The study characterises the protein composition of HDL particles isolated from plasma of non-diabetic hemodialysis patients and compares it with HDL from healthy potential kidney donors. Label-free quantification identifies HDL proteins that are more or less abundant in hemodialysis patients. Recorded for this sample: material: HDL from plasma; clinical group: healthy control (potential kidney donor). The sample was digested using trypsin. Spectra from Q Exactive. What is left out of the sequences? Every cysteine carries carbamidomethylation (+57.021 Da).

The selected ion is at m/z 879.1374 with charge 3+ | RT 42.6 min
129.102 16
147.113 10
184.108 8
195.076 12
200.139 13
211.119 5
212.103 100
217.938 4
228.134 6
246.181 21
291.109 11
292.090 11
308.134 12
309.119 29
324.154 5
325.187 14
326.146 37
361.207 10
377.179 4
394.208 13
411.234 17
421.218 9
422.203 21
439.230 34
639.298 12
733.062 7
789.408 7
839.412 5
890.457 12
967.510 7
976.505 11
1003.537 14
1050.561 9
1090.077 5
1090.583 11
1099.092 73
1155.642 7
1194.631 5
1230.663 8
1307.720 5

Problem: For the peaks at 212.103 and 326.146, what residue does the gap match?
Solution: The peaks are 114.043 apart, matching asparagine (N) with residue mass 114.043.

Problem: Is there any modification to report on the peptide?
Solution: No, none.

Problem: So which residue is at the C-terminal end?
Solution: Lysine, symbol K.

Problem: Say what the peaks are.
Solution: 147.113 is y1, 246.181 is y2, 361.207 is y3, 789.408 is y7, 890.457 is y8, 1003.537 is y9, 1230.663 is y11, 1050.561 is y19^2+, 1099.092 is y20^2+, 212.103 is b2, 326.146 is b3, 439.230 is b4, 967.510 is b18^2+, 129.102 is y1-18, 1090.077 is y20-18^2+, 1090.583 is y20-17^2+, 195.076 is b2-17, 308.134 is b3-18, 309.119 is b3-17, 421.218 is b4-18, 422.203 is b4-17, 184.108 is a2, 411.234 is a4, 200.139 is internal NL-28, 228.134 is internal NL, 324.154 is internal PPE, 325.187 is internal PNL, 639.298 is internal PPETVD

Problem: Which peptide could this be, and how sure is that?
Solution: NPNLPPETVDSLKNILTSNNIDVK (confidence 99%)

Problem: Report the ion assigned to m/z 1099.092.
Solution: m/z 1099.092 is labelled y20^2+, which refers to the last 20 residues (PPETVDSLKNILTSNNIDVK), charge 2+.

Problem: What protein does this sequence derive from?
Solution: Apolipoprotein D (APOD, P05090), residues 152 to 175.

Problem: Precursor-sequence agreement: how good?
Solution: A theoretical m/z of 879.1361 puts the error at +1.5 ppm.

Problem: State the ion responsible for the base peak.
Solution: It is b2 at m/z 212.103: the first 2 residues (NP), charge 1+.